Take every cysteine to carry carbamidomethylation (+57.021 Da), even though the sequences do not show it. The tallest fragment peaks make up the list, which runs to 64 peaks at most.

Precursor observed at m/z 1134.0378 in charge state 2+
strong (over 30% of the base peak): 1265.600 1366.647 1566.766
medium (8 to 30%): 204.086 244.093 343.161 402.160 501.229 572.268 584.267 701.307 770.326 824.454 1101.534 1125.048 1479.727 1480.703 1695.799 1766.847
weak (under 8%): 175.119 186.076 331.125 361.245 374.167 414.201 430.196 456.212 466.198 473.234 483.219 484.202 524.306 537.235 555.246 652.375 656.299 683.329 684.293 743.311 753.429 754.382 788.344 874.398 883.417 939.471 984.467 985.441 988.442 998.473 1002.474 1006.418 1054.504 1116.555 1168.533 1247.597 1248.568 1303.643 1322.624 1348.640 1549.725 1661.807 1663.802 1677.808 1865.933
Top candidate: ASNEVAESITPNDDATQYTIK (99%)
Modified residues: none | Molecular formula: C95H151N25O39 | Monoisotopic mass: 2266.0601 Da | Error: +0.4 ppm | Share of listed intensity explained: 80% | Residues whose order the peaks leave open: A1-E4, A15-T16, T19-K21
Ions assigned:
ion	m/z
y11	1265.60
y12	1366.65
y14	1566.77
y16	1766.85
b4	402.16
y13	1479.73
y15	1695.80
b5	501.23
b7	701.31
p-H2O²⁺	1125.05
b6	572.27
internal NEV	343.16
b8-H2O	770.33
internal NE	244.09
y7	824.45
y8	939.47
b9-H2O	883.42
b5-NH3	484.20
y4	524.31
y5	652.38
b5-H2O	483.22
y12-H2O	1348.64
b10	1002.47
internal SNEV	430.20
b8	788.34
a5	473.23
b10-H2O	984.47
b6-NH3	555.25
y11-H2O	1247.60
b7-NH3	684.29
y11-NH3	1248.57
y15-H2O	1677.81
y3	361.25
internal SNE	331.13
y9	1054.50
y10	1168.53
y17	1865.93
b10-NH3	985.44
a4	374.17
internal NEVA	414.20
y14-NH3	1549.73

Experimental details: Protease used: trypsin.